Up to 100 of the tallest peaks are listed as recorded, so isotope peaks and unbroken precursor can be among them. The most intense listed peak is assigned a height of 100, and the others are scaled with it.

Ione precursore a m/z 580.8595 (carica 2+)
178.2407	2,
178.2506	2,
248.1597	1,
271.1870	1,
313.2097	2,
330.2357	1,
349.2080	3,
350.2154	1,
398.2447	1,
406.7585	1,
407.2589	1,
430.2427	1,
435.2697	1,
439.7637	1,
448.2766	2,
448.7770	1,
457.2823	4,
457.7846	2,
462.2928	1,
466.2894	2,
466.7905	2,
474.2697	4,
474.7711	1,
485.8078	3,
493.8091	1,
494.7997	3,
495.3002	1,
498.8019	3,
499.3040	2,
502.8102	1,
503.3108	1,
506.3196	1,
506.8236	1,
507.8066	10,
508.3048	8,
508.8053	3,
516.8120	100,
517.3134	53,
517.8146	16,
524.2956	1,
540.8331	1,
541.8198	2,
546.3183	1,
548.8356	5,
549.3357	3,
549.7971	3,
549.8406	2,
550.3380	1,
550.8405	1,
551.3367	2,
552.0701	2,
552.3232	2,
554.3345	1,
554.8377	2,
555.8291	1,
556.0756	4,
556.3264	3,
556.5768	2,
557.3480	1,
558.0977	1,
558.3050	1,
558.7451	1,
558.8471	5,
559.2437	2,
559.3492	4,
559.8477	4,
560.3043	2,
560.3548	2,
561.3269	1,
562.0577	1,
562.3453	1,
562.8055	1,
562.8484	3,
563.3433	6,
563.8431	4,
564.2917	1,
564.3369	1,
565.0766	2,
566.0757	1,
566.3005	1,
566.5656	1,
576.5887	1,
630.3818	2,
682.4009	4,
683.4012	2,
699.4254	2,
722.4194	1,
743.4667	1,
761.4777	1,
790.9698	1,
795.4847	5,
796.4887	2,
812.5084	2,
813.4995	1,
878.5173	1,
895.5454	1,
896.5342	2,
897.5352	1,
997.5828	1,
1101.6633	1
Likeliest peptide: RRSSLVITTK 0.99
Intensity explained: 20%; Backbone bonds with an ion: 7 of 9; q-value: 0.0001; Order not shown by the fragments: S4-V6
Marked peaks:
248.1597,y2
313.2097,b2
349.2080,y3
398.2447,b7-NH3++
406.7585,b7++
407.2589,b7++ 13C
448.2766,b8-H2O++
448.7770,b8-H2O++ 13C
457.2823,b8++
457.7846,b8++ 13C
462.2928,y4
498.8019,b9-H2O++
499.3040,b9-H2O++ 13C
502.8102,y9++
503.3108,y9++ 13C
507.8066,b9++
508.3048,b9++ 13C
508.8053,b9++ 13C2
682.4009,b6-NH3
683.4012,b6-NH3 13C
699.4254,b6
743.4667,y7-H2O
761.4777,y7
795.4847,b7-NH3
796.4887,b7-NH3 13C
812.5084,b7
895.5454,b8-H2O
896.5342,b8-NH3
897.5352,b8-NH3 13C
997.5828,b9-NH3

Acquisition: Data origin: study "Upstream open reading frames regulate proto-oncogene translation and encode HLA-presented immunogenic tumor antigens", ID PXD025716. Taxon: Homo sapiens. These are peptides measured without any protease digest. Precursors were fragmented using CID.